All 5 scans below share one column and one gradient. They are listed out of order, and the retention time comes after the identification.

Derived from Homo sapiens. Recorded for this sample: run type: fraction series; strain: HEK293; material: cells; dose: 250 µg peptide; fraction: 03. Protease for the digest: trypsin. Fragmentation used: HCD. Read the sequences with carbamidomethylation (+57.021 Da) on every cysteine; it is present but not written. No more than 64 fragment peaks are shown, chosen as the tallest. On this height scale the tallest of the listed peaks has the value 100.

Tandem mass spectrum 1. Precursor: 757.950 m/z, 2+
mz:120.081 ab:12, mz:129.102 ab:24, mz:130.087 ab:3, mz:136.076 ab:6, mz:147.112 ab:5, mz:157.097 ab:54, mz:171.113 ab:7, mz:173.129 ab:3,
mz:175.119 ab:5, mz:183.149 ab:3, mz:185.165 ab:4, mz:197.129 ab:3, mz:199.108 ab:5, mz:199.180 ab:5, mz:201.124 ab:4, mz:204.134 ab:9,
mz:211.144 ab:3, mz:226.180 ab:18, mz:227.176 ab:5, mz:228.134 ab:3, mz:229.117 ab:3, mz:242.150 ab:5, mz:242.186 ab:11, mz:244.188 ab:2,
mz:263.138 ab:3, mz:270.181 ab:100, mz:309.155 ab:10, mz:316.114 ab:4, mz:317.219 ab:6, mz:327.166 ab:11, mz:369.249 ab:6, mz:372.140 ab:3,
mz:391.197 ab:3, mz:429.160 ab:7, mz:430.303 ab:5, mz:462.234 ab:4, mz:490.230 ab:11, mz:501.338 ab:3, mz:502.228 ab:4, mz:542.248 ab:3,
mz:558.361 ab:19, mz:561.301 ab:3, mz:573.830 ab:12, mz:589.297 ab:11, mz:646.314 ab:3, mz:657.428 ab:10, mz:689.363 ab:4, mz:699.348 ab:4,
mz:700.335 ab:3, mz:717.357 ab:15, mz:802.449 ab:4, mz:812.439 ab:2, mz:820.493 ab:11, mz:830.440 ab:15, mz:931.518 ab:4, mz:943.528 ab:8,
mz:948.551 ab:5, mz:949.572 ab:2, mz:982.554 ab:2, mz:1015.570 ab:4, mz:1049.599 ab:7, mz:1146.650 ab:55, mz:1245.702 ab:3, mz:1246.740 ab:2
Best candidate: (+43.01)-LLVPTQYVGAIIGK 0.99
Annotated peaks:
270.181  b2
1146.650  y11
157.097  b1
129.102  a1
558.361  y6
573.830  y11^2
242.186  a2
820.493  y8
327.166  int(PTQ)
490.230  int(PTQY)
589.297  int(PTQYV)
657.428  y7
309.155  int(PTQ-H2O)
204.134  y2
171.113  int(IG)
1049.599  y10
317.219  y3
369.249  b3
136.076  Y immonium
199.108  int(PT)
147.112  y1
948.551  y9
430.303  y4
242.150  int(GAI)
227.176  int(II)
199.180  int(II-CO)
931.518  y9-NH3
197.129  int(VP)
263.138  int(YV)
130.087  y1-NH3
501.338  y5
391.197  int(QYV)
228.134  int(VGA)
Recorded at 203.7 min

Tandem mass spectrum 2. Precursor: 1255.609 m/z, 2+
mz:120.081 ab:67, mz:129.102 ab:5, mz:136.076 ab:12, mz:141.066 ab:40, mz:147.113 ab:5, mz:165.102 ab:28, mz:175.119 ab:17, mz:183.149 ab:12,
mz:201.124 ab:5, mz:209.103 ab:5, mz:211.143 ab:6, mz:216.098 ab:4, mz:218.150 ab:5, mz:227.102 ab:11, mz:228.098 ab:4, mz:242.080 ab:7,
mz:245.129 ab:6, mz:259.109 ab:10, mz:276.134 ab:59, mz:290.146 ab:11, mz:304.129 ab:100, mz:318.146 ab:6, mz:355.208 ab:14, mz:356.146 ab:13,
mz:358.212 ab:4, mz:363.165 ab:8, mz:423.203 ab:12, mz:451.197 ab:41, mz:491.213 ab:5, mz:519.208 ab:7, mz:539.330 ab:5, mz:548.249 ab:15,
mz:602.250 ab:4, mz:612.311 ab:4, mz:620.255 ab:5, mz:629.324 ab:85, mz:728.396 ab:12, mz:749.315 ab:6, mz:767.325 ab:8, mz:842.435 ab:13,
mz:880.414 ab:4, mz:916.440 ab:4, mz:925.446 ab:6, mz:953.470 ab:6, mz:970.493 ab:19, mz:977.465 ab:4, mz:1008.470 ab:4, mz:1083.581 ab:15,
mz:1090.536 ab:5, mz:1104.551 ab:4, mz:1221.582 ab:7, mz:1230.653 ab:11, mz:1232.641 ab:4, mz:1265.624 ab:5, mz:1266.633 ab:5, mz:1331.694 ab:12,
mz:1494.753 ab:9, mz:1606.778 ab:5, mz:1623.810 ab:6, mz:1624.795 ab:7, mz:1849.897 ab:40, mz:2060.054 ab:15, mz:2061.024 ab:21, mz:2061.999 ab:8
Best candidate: (+43.01)-PYFPIPEEYTFIQNVPLEDR 0.99
Annotated peaks:
304.129  b2
629.324  y5
120.081  F immonium
276.134  a2
451.197  b3
1849.897  y15
141.066  b1
970.493  y8
175.119  y1
548.249  b4
1083.581  y9
2060.054  y17
356.146  int(PEE)
842.435  y7
136.076  Y immonium
423.203  a3
183.149  int(PI-CO)
1331.694  y11
728.396  y6
227.102  int(PE)
1230.653  y10
290.146  y2
1494.753  y12
767.325  int(PEEYTF)
519.208  int(PEEY)
211.143  int(PI)
925.446  y15^2
245.129  int(FP)
953.470  y8-NH3
1623.810  y13
1606.778  y13-NH3
620.255  int(PEEYT)
358.212  int(FPI)
916.440  y15-H2O^2
Recorded at 204.8 min

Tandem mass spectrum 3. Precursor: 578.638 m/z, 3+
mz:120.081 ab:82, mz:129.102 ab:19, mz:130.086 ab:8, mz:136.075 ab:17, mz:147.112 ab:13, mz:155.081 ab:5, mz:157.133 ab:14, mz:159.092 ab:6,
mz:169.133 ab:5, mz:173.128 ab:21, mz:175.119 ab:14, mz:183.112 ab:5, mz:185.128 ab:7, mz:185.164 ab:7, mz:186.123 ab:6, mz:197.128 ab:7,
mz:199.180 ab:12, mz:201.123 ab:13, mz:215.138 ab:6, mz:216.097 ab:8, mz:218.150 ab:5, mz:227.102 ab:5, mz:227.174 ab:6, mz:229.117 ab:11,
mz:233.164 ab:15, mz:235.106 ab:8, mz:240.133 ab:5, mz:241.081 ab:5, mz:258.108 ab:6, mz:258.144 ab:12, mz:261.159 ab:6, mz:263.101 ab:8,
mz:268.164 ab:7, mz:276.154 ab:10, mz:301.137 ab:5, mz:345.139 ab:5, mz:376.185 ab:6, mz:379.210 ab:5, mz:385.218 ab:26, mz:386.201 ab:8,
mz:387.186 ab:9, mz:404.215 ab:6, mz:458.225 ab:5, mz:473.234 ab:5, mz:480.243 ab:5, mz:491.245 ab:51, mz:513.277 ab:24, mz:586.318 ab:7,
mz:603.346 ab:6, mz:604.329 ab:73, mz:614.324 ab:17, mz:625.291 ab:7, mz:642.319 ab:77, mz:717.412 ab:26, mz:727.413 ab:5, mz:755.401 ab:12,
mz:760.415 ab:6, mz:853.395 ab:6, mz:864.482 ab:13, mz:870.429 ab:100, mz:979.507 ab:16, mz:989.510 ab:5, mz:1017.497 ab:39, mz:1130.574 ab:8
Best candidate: RLDQELDFILSQQ(+0.98)K 0.98
Annotated peaks:
870.429  b7
120.081  F immonium
642.319  b5
604.329  y5
491.245  y4
1017.497  b8
385.218  b3
717.412  y6
513.277  b4
173.128  int(LS-CO)
129.102  y1-H2O
614.324  a5
979.507  y8
233.164  int(FI-CO)
147.112  y1
201.123  int(LS)
864.482  y7
199.180  int(IL-CO)
258.144  y2-H2O
755.401  b6
229.117  int(LD)
276.154  y2
387.186  y3-NH3
235.106  int(DF-CO)
216.097  int(SQ)
130.086  y1-NH3
386.201  y3-H2O
1130.574  b9
263.101  int(DF)
586.318  y5-H2O
625.291  b5-NH3
853.395  b7-NH3
261.159  int(FI)
404.215  y3
376.185  int(LDF)
227.174  int(IL)
258.108  int(QE)
458.225  int(LSQQ(+0.98))
345.139  int(SQQ(+0.98))
183.112  int(LS-H2O)
473.234  y4-H2O
Recorded at 155.5 min

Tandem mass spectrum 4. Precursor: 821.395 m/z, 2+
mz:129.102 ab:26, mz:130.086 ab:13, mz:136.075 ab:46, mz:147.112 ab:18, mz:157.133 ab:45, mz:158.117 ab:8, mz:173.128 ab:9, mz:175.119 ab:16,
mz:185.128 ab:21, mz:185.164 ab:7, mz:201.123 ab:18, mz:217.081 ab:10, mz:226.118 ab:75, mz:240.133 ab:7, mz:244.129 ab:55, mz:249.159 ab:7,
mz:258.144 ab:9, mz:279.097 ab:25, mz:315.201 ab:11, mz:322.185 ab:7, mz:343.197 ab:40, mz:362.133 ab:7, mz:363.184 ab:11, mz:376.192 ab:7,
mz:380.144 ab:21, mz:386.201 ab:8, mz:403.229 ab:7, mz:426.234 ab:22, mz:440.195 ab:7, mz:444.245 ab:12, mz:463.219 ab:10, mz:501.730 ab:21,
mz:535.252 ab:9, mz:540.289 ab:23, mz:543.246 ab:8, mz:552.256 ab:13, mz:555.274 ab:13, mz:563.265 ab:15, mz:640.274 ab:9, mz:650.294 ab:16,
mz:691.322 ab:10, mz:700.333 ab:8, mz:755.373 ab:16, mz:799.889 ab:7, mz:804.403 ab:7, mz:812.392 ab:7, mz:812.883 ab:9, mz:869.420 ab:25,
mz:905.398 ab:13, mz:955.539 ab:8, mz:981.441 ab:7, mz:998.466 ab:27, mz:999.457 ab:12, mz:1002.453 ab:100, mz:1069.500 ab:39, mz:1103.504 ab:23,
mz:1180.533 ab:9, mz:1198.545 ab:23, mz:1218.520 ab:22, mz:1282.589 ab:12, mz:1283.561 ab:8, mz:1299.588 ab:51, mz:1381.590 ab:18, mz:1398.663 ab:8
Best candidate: (+43.01)-SLVTEAENSQHQQK 0.99
Annotated peaks:
226.118  b2-H2O
244.129  b2
1299.588  y11
343.197  b3
1069.500  y9
998.466  y8
129.102  y1-H2O
869.420  y7
540.289  y4
1198.545  y10
426.234  b4-H2O
147.112  y1
201.123  int(VT)
650.294  y11^2
755.373  y6
555.274  b5-H2O
130.086  y1-NH3
444.245  b4
315.201  a3
691.322  y12-NH3^2
812.883  precursor-NH3^2
258.144  y2-NH3
535.252  y9^2
173.128  int(VT-CO)
1180.533  y10-H2O
386.201  y3-NH3
1398.663  y12
403.229  y3
981.441  y8-NH3
812.392  precursor-H2O^2
Recorded at 70.3 min

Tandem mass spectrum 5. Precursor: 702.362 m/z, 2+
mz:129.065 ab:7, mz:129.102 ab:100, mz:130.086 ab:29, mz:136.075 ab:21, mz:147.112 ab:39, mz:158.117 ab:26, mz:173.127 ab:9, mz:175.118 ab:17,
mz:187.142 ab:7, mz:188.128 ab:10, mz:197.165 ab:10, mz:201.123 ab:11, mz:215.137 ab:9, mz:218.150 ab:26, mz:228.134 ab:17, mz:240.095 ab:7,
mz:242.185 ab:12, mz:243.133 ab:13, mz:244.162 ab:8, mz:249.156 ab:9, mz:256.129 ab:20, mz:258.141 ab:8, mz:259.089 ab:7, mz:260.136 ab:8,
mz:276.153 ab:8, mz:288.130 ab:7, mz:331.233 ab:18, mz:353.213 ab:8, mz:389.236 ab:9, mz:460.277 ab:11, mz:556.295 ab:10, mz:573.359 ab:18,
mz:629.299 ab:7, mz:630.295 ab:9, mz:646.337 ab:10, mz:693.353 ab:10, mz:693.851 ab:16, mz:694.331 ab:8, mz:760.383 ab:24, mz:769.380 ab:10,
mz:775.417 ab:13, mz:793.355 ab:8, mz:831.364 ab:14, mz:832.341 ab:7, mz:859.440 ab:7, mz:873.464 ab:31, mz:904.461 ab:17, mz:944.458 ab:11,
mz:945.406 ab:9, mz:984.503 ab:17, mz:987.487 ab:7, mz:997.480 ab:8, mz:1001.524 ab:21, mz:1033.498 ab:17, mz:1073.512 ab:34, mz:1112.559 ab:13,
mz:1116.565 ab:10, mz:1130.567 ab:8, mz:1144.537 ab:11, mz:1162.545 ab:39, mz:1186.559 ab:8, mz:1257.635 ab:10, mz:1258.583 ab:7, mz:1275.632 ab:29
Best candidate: KLQ(+0.98)EESDLELAK 0.99
Annotated peaks:
129.102  y1-H2O
147.112  y1
1162.545  y10
1073.512  b9
1275.632  y11
130.086  y1-NH3
218.150  y2
573.359  y5
331.233  y3
1033.498  y9
904.461  y8
693.851  precursor-NH3^2
831.364  b7
775.417  y7
243.133  int(LQ(+0.98))
242.185  b2
944.458  b8
1144.537  y10-H2O
201.123  y2-NH3
460.277  y4
693.353  precursor-H2O^2
1257.635  b11
215.137  int(LQ(+0.98)-CO)
353.213  b3-H2O
1258.583  y11-NH3
Recorded at 67.4 min